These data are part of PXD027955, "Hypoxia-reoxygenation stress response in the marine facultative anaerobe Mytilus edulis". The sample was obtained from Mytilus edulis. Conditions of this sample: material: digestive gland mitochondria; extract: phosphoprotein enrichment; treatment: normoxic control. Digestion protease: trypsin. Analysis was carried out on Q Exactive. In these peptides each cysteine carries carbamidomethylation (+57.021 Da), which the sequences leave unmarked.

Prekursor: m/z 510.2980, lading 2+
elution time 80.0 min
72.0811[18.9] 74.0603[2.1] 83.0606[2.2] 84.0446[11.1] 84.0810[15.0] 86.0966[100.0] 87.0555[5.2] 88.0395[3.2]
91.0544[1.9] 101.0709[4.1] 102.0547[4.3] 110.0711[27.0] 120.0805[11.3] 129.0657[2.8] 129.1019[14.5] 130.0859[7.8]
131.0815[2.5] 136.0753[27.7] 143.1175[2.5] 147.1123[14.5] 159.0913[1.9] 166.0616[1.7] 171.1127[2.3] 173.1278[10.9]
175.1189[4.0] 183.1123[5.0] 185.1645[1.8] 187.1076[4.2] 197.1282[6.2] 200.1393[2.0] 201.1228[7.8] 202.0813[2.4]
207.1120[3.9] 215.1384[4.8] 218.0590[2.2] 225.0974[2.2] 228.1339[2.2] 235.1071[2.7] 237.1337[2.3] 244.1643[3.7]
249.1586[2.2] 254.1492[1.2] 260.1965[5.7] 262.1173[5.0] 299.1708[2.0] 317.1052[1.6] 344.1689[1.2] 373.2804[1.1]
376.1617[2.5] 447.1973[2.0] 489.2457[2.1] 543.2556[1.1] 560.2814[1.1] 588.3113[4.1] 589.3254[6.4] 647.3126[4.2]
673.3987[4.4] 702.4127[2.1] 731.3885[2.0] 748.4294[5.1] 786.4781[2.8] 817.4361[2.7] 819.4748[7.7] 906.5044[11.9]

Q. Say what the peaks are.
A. 147.1123 [y1 +K], 260.1965 [y2 +L], 373.2804 [y3 +I], 244.1643 [y4 2+ +N], 748.4294 [y6 +NF], 819.4748 [y7 +A], 906.5044 [y8 +S], 201.1228 [b2 +IS], 647.3126 [b6], 129.1019 [y1-H2O], 130.0859 [y1-NH3], 183.1123 [b2-H2O], 254.1492 [b3-H2O], 173.1278 [a2], 200.1393 [int. NI-CO], 228.1339 [int. NI], 262.1173 [int. NF], 376.1617 [int. NFN], 447.1973 [int. ANFN], 489.2457 [int. NFNI], 84.0810 [immonium K-NH3], 86.0966 [immonium L/I], 87.0555 [immonium N], 120.0805 [immonium F]

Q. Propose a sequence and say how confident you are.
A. ISANFNILK
P(correct): 0.99

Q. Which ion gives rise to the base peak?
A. m/z 86.0966 represents immonium L/I, namely the immonium ion of leucine or isoleucine.